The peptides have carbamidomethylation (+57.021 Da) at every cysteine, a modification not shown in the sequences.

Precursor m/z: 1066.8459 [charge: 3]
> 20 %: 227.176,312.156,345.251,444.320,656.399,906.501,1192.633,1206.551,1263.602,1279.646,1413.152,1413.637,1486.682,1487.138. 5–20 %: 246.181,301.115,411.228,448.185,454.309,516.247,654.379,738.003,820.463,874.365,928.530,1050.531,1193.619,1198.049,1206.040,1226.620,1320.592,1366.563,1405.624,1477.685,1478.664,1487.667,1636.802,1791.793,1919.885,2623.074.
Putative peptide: ILFGENINEEYSH[Oxidation]DELSGTQSYPDVVVK [long shot, 35%]
Observed mass: 3197.516 Da
Peak assignments: 246.18 = y2, 345.25 = y3, 444.32 = y4, 656.40 = y6, 906.50 = y8, 1192.63 = y11, 1279.65 = y12, 1636.80 = y15, 1206.55 = y21^2+, 1413.15 = y25^2+, 1486.68 = y26^2+, 227.18 = b2, 1919.89 = b16, 1320.59 = b23^2+, 1198.05 = y21-NH3^2+, 1477.69 = y26-H2O^2+, 301.12 = internal-GEN, 312.16 = internal-PDV, 411.23 = internal-PDVV, 448.19 = internal-FGEN

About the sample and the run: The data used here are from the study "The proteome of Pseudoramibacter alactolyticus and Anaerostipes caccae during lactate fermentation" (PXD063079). Organisms in this study: Anaerostipes caccae and Pseudoramibacter alactolyticus. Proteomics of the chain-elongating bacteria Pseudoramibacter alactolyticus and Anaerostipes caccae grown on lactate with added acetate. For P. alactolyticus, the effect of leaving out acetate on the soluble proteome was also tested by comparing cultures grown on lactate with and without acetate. The sample: material: cells; time: mid-exponential phase. Digestion protease: trypsin. Mass spectrometer: Q Exactive. Fragmentation method: HCD.